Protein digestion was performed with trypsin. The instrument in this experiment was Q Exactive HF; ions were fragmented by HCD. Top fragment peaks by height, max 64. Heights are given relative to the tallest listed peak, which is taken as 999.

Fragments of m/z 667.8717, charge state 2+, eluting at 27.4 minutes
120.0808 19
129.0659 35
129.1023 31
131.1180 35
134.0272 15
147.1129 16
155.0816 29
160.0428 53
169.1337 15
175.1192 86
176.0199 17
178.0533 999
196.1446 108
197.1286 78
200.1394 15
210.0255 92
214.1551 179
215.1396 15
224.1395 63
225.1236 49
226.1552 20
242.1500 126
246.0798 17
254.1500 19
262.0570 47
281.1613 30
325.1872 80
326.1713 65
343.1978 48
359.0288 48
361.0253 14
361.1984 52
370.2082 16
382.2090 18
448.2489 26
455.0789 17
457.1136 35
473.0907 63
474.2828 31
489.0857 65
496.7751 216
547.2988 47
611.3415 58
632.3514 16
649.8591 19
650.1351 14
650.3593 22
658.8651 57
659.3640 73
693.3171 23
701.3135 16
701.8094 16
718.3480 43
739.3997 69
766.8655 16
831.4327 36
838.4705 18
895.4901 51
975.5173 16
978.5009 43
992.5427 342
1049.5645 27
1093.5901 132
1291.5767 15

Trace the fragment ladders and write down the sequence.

Precursor at m/z 667.8717 and 2+, hence neutral mass 1333.729 Da.

y fragments, read from the C-terminus, starting with one water and one proton (19.018):
y1 175.1192: +156.1014 = R
y2 361.1984: +186.0792 = W
y3 474.2828: +113.0844 = L/I
y4 611.3415: +137.0587 = H
y5 739.3997: +128.0582 = Q
y6 838.4705: +99.0708 = V
y7 895.4901: +57.0196 = G
y8 992.5427: +97.0526 = P
y9 1093.5901: +101.0474 = T
From the end of the y ladder to the whole peptide (MH+): 241.15 = tentatively L/I + Q, order unknown

b series, N-terminal end first, starting from the mass of a proton (1.007):
b2 242.1500: +241.1427 = tentatively L/I + Q, order unknown
b3 343.1978: +101.0478 = T

What the steps support is [241.1427 Da]TPGVQHLWR; they leave the rest open. L = Leu or Ile.

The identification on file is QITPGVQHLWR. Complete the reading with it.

Gap 241.1427 -> QI (241.143)
Calculated mass 1333.726 Da; observed 1333.729 Da.

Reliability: 0.99
Annotation: 155.08 is internal PG, 175.12 is y_1, 197.13 is internal IT-H2O, 214.16 is a_2, 215.14 is internal IT, 224.14 is b_2-H2O, 225.12 is b_2-NH3, 242.15 is b_2, 254.15 is internal PGV, 325.19 is b_3-H2O, 326.17 is b_3-NH3, 343.20 is b_3, 361.20 is y_2, 370.21 is y_5++, 382.21 is internal PGVQ, 448.25 is y_7++, 474.28 is y_3, 496.78 is y_8++, 547.30 is y_9++, 611.34 is y_4, 632.35 is internal PGVQHL, 658.87 is precursor-H2O++, 659.36 is precursor-H2O++ iso1, 739.40 is y_5, 838.47 is y_6, 895.49 is y_7, 975.52 is y_8-NH3, 992.54 is y_8, 1093.59 is y_9